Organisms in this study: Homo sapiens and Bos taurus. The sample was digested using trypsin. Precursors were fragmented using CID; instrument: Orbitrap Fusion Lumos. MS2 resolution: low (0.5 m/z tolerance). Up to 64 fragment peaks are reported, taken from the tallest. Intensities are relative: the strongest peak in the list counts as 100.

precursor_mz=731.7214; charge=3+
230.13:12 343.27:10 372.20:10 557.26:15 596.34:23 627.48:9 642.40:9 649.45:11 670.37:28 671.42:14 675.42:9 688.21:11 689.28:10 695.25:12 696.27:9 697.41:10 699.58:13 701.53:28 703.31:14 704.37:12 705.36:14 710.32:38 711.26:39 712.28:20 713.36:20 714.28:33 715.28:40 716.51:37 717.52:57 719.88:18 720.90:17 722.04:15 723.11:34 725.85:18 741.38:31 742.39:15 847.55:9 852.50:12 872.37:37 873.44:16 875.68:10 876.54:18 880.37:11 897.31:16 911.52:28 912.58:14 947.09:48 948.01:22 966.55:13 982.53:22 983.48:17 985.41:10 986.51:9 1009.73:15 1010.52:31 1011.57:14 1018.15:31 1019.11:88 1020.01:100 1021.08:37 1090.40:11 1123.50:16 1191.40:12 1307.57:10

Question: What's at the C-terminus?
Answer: Arginine (R)

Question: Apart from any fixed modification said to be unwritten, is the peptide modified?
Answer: Reportable modification: yes; a TMT 6/10/11-plex tag on the N-terminus and carbamidomethylation on C17.

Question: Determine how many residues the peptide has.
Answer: 19 residues.

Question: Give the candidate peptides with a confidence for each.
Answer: [+229.1629]-AAAGGLAMLTSMRPTLC[+57.0215]SR [secure]

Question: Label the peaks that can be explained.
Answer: 372.20 b2; 557.26 b5; 670.37 b6; 671.42 b6 13C; 725.85 precursor-H2O 3+; 741.38 b7; 742.39 b7 13C; 847.55 y15 2+; 872.37 b8; 873.44 b8 13C; 911.52 y17 2+; 947.09 y18 2+; 966.55 b17 2+; 985.41 b9; 1010.52 b18 2+

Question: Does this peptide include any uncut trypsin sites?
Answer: The peptide contains none.

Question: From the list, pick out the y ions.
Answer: y15, y17 and y18.